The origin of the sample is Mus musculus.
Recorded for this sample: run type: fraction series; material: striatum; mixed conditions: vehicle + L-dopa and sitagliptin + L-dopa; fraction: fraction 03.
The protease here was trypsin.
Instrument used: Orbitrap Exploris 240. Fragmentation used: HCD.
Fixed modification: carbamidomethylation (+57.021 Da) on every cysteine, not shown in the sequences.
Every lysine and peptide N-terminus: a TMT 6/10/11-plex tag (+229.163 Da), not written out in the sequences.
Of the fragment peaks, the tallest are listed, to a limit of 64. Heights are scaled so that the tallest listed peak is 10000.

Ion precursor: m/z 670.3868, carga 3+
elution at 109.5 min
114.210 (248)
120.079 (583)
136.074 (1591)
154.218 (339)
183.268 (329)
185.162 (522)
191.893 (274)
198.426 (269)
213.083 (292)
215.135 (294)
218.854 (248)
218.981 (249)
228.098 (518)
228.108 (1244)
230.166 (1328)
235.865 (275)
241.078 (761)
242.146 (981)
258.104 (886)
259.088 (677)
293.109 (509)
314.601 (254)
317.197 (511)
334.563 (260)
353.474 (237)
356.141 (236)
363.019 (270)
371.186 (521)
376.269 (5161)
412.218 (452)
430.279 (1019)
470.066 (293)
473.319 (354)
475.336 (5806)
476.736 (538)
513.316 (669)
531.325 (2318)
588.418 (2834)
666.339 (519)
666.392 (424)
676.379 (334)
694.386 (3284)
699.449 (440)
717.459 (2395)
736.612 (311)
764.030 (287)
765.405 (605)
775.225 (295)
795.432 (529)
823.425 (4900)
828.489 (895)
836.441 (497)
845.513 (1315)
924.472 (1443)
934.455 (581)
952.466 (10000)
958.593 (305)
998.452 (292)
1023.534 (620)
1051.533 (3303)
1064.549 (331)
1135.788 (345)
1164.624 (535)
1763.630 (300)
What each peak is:
376.269,y1
475.336,y2
588.418,y3
717.459,y4
845.513,y5
958.593,y6
317.197,b1
430.279,b2
531.325,b3
694.386,b4
823.425,b5
952.466,b6
1051.533,b7
1164.624,b8
699.449,y4-18
828.489,y5-17
513.316,b3-18
676.379,b4-18
934.455,b6-18
666.392,a4
795.432,a5
924.472,a6
1023.534,a7
215.135,int(LT)
241.078,int(EE-18)
242.146,int(LQ)
258.104,int(QE)
259.088,int(EE)
293.109,int(YE)
371.186,int(LQE)
136.074,Imm-Y
230.166,tag ion
Peptide: SLTYEEVLQELVK
Assignment confidence: highly likely, 90%
Competing matches: none close
Modifications: only the fixed ones
Intensity explained: 83%
Source protein: Rab11 family-interacting protein 2 (Rab11fip2, G3XA57)
Neutral mass: 2008.139 Da